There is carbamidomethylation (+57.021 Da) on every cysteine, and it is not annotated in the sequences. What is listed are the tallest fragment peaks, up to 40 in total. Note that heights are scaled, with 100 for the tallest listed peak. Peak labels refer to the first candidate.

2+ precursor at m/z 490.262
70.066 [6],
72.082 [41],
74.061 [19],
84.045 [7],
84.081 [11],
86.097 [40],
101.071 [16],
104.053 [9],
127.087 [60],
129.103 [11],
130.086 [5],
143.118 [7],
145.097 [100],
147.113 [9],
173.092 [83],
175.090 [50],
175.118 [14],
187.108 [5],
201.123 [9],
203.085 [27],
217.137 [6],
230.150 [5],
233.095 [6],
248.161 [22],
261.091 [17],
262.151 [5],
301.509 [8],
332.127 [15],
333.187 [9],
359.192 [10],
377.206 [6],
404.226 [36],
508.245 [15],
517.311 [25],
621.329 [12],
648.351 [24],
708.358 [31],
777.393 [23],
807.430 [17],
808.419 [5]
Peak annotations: [(147.113, "y1"), (248.161, "y2"), (377.206, "y3"), (508.245, "y4"), (621.329, "y5"), (708.358, "y6"), (807.430, "y7"), (173.092, "b2"), (359.192, "b4"), (129.103, "y1-H2O"), (130.086, "y1-NH3"), (230.150, "y2-H2O"), (74.061, "a1"), (145.097, "a2"), (187.108, "VS internal"), (201.123, "SI internal"), (233.095, "ME-CO internal"), (261.091, "ME internal"), (72.082, "V immonium"), (84.045, "E-H2O immonium"), (84.081, "K-NH3 immonium"), (86.097, "L/I immonium"), (104.053, "M immonium")]
Best match: TAVSIMETK (confidence 99%)
Formula: C41H74N10O15S
Explained intensity: 59%
Cleavages seen: 7 of 8
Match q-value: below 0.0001
Neutral mass: 978.509 Da

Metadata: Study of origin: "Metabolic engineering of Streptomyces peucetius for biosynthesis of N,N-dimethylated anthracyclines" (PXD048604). The sample originates from Streptomyces peucetius subsp. caesius. Digestion of the proteins employed trypsin. Mass spectrometer: Q Exactive HF. Fragmentation method: HCD.